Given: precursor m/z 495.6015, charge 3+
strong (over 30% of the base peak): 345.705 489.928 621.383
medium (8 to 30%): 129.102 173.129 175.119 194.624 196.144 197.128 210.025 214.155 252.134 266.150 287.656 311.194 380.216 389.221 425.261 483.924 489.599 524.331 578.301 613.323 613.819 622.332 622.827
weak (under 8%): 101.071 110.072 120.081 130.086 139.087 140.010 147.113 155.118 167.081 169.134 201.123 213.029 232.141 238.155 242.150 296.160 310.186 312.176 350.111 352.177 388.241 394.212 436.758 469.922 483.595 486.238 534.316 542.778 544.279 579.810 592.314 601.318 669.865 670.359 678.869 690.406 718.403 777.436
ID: QLAALREEADRGR (99%)
Calculated mass: 1483.7855 Da | Bonds covered: 8 of 12 | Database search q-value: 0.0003 | Protein match: Cingulin (Cgn, P59242)
Peak assignments:
- y1+, 175.12
- y2+, 232.14
- y3+, 388.24
- y3++, 194.62
- y4++, 252.13
- y5++, 287.66
- y6++, 352.18
- y11++, 622.33
- y12++, 678.87
- b2+, 242.15
- y4-NH3+, 486.24
- y9-NH3++, 542.78
- y10-NH3++, 578.30
- y11-H2O++, 613.32
- y11-NH3++, 613.82
- y12-H2O++, 669.87
- y12-NH3++, 670.36
- b3-NH3+, 296.16
- a1+, 101.07
- a2+, 214.16
- precursor-H2O+++, 489.60
- precursor-NH3+++, 489.93
- y11++ 13C, 622.83

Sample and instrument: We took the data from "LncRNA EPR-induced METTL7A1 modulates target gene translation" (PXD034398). Species sampled: Mus musculus. Protease: trypsin. Note that the instrument was Q Exactive.